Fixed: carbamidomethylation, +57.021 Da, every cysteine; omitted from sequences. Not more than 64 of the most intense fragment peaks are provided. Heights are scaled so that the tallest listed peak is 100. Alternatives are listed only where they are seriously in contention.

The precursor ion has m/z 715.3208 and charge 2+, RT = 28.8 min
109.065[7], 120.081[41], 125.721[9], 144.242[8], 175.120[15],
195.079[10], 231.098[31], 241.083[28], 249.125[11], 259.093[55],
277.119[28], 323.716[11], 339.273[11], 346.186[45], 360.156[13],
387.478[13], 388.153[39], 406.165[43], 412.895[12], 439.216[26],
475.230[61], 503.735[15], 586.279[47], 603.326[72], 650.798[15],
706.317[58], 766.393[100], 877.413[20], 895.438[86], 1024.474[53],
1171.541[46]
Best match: EEFEEYKEGNR
Estimated confidence: high
Alternative assignments: none found
Calculated monoisotopic mass: 1428.6157 Da
Bonds covered: 9 of 10
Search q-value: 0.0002
Measured neutral mass: 1428.627 Da
Annotated peaks:
120.08	F immonium
175.12	y1
231.10	a2
241.08	b2-H2O
249.13	internal EF-CO
259.09	b2
277.12	internal EF
346.19	y3
388.15	b3-H2O
406.17	b3
439.22	y7-H2O 2+
475.23	y4
503.74	y8-H2O 2+
586.28	y9 2+
603.33	y5
650.80	y10 2+
706.32	prec-H2O 2+
766.39	y6
877.41	y7-H2O
895.44	y7
1024.47	y8
1171.54	y9

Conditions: Proteins were cut into peptides with trypsin. Spectra were acquired by HCD fragmentation; the instrument was Orbitrap Fusion Lumos.